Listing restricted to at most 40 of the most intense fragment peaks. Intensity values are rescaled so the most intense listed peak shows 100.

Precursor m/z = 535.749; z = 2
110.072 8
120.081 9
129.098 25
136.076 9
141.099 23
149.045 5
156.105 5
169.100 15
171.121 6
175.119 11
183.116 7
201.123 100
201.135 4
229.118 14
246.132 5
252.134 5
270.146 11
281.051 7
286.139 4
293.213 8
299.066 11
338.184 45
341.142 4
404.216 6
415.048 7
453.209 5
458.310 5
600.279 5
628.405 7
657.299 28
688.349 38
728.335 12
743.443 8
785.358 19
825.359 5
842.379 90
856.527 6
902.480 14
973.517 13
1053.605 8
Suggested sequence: DLGGAGFDYR, probability 0.99
Mods: none | Calculated monoisotopic mass: 1069.4829 Da | Explained intensity: 58% | Cleavages seen: 8 of 9
Peak assignments: 201.123: a2+, 842.379: y8+, 338.184: y2+, 657.299: y5+, 785.358: y7+, 229.118: b2+, 728.335: y6+, 175.119: y1+, 120.081: immonium F, 136.076: immonium Y, 600.279: y4+, 453.209: y3+, 825.359: y8-NH3+, 286.139: b3+

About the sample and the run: Enzymatic digestion was performed using trypsin.